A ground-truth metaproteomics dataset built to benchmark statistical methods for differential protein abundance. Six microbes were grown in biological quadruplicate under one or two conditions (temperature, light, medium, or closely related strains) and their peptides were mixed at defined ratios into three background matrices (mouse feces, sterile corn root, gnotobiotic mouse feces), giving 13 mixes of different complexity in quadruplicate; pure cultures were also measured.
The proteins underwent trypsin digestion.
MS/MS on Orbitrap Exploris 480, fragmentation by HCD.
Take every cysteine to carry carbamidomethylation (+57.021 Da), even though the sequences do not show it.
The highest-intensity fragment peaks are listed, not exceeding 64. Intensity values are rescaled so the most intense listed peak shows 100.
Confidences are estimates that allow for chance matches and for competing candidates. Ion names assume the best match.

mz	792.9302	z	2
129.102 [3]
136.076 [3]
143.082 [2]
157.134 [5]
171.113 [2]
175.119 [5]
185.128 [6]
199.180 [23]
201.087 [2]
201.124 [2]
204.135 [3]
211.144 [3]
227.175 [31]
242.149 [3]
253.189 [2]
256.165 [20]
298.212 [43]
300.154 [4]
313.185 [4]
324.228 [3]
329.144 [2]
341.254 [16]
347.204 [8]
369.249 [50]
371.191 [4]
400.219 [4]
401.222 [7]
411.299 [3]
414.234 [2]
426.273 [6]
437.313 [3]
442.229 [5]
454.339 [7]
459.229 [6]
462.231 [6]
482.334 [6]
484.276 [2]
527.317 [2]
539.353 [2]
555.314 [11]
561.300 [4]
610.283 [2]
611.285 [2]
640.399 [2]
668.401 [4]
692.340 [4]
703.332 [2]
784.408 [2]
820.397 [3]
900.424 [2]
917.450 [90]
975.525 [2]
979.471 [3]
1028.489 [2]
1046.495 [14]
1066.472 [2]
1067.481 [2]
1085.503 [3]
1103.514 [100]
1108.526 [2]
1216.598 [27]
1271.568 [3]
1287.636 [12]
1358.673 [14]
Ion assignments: y1 (175.119), y3 (347.204), y4 (462.231), y5 (561.300), y6 (692.340), y7 (820.397), y8 (917.450), y8++ (459.229), y9 (1046.495), y10 (1103.514), y11 (1216.598), y12 (1287.636), y13 (1358.673), b2 (227.175), b3 (298.212), b4 (369.249), b5 (482.334), b6 (539.353), b7 (668.401), y8-NH3 (900.424), y9-H2O (1028.489), y10-H2O (1085.503), a2 (199.180), a4 (341.254), a5 (454.339), a7 (640.399), prec-NH3++ (784.408), internal-AA (143.082), internal-LA-CO (157.134), internal-IG (171.113), internal-LA (185.128), internal-AIG (242.149), internal-LAA (256.165), internal-IGE (300.154), internal-AAIG (313.185), internal-AIGE (371.191)
Call: LLAAIGEPQMVDTAR, probability 90%
Mods: none
Theoretical neutral mass: 1583.8341 Da
Explained intensity: 86%
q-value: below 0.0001
Residues whose order the peaks leave open: T13-A14